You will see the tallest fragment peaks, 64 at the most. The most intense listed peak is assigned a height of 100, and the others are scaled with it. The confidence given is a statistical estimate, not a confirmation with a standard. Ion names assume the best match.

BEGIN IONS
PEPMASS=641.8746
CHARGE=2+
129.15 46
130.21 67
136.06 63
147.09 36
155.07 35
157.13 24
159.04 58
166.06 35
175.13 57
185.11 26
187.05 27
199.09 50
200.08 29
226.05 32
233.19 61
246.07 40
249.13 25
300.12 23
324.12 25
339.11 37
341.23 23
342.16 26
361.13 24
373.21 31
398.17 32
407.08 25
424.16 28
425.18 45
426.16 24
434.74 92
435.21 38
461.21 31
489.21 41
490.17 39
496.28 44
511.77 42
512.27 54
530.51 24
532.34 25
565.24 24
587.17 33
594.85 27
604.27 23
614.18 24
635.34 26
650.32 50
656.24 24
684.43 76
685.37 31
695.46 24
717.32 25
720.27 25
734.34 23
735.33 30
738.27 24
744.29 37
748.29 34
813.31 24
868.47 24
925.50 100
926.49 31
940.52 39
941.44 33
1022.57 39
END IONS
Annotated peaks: {"y1+ +K": 147.09, "y3+ +LI": 373.21, "y6+ +PVD": 684.43, "y8+ +PS": 868.47, "y8++": 434.74, "y9+ +G": 925.50, "y10+ +P": 1022.57, "y10++": 511.77, "b5+": 512.27, "a2+": 233.19, "y6+ 13C": 685.37, "y9+ 13C": 926.49}
Top candidate: FIPGPSPVDLIK
Reliability: secure, 99%
Close rivals: nothing close
Molecular formula: C62H99N13O16; Error: +1.1 ppm; Intensity explained: 26%; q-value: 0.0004; Protein match: Glycosyl transferase, group 1 (Tery_1135, Q116S7); Species: Trichodesmium erythraeum; Precursor neutral mass: 1281.735 Da; Order not shown by the fragments: F1-I2, P7-D9

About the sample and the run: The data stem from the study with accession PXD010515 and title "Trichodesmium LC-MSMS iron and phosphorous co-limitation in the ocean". Species sampled: Trichodesmium erythraeum IMS101. Sample details: strain: IMS101. Protease for the digest: trypsin. The experiment used Orbitrap Fusion as its mass spectrometer. Fragment masses are of low resolution, good to about 0.5 m/z.